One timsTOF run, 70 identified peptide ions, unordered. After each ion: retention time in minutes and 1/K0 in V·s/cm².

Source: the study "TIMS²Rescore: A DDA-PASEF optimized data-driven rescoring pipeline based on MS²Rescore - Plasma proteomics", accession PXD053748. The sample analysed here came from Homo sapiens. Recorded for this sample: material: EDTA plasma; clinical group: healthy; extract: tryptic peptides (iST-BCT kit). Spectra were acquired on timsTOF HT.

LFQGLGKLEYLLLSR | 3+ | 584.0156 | 32.5 min | 0.867
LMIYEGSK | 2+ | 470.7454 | 18.9 min | 0.804
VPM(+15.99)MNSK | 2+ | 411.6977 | 10.2 min | 0.732
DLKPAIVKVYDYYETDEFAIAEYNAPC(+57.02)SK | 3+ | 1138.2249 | 31.3 min | 1.084
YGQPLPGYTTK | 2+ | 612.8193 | 18.4 min | 0.888
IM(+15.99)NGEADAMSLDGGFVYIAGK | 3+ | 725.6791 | 30.8 min | 1.007
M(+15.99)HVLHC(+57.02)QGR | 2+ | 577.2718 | 7.1 min | 0.868
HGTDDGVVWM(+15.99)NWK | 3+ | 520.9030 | 23.1 min | 0.830
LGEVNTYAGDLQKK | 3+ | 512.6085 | 18.0 min | 0.851
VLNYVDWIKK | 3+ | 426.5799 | 25.8 min | 0.725
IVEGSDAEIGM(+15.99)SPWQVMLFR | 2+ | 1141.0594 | 32.6 min | 1.229
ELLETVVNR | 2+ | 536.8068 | 22.5 min | 0.880
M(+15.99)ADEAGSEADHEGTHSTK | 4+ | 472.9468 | 7.2 min | 0.763
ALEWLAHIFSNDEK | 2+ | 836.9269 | 32.1 min | 1.111
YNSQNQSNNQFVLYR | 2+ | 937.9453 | 21.8 min | 1.106
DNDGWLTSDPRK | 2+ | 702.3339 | 18.7 min | 0.966
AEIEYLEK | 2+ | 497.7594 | 19.2 min | 0.830
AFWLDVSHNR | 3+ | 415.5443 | 24.7 min | 0.736
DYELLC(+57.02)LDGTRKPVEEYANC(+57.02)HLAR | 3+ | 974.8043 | 25.3 min | 1.049
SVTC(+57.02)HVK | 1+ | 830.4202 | 7.0 min | 1.091
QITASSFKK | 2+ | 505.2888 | 12.6 min | 0.836
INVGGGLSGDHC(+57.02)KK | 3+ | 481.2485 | 12.3 min | 0.761
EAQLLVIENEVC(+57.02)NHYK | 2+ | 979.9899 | 27.2 min | 1.214
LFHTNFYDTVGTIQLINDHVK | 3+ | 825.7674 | 30.3 min | 1.073
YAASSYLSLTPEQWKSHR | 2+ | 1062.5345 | 24.4 min | 1.202
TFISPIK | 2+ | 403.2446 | 21.9 min | 0.750
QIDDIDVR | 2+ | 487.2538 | 17.9 min | 0.845
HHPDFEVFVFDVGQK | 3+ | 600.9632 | 29.4 min | 0.799
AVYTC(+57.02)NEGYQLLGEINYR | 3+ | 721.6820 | 29.8 min | 0.969
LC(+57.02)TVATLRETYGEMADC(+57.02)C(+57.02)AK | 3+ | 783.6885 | 24.6 min | 0.934
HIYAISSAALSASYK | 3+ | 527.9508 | 22.5 min | 0.876
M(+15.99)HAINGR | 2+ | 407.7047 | 5.8 min | 0.765
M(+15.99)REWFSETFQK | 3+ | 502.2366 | 22.7 min | 0.777
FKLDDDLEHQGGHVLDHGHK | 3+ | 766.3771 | 18.3 min | 0.939
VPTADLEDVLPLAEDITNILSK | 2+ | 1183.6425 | 33.9 min | 1.266
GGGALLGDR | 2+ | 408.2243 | 15.0 min | 0.776
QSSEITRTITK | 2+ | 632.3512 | 13.0 min | 0.934
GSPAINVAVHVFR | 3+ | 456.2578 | 25.4 min | 0.746
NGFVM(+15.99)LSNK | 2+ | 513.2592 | 18.9 min | 0.842
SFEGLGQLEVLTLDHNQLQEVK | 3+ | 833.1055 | 31.6 min | 0.981
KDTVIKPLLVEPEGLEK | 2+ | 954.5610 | 24.9 min | 1.157
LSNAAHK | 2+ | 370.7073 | 2.0 min | 0.723
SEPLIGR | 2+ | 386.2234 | 16.1 min | 0.750
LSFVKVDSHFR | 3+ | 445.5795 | 21.1 min | 0.750
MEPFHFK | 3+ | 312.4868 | 20.2 min | 0.652
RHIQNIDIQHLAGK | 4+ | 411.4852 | 17.4 min | 0.732
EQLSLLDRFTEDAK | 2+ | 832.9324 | 28.0 min | 1.118
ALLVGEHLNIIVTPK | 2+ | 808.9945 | 28.7 min | 1.141
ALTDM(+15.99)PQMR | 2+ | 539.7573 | 15.4 min | 0.863
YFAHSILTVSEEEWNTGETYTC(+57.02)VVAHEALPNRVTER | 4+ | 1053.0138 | 31.2 min | 1.174
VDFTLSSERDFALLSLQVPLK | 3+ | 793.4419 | 32.6 min | 1.046
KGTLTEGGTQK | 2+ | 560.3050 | 7.4 min | 0.844
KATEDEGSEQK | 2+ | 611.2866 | 1.3 min | 0.851
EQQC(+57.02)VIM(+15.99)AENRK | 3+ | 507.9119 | 11.3 min | 0.793
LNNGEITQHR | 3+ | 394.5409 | 10.0 min | 0.725
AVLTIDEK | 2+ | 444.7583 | 18.4 min | 0.795
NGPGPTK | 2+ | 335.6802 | 3.9 min | 0.668
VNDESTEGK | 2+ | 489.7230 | 3.9 min | 0.776
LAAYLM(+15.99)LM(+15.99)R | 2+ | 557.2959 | 24.0 min | 0.884
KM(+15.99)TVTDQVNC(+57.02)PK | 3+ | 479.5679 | 10.9 min | 0.750
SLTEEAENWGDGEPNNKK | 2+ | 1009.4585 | 18.8 min | 1.163
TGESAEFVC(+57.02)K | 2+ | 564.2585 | 15.0 min | 0.858
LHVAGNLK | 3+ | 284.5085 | 12.7 min | 0.681
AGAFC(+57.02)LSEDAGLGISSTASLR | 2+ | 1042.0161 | 29.9 min | 1.191
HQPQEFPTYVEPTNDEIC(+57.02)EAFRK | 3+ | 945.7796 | 25.8 min | 1.062
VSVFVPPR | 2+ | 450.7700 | 21.8 min | 0.789
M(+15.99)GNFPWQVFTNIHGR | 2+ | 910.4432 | 31.0 min | 1.111
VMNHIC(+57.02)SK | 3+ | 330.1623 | 8.9 min | 0.688
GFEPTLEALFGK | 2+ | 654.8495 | 32.3 min | 0.917
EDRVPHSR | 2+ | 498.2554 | 6.9 min | 0.814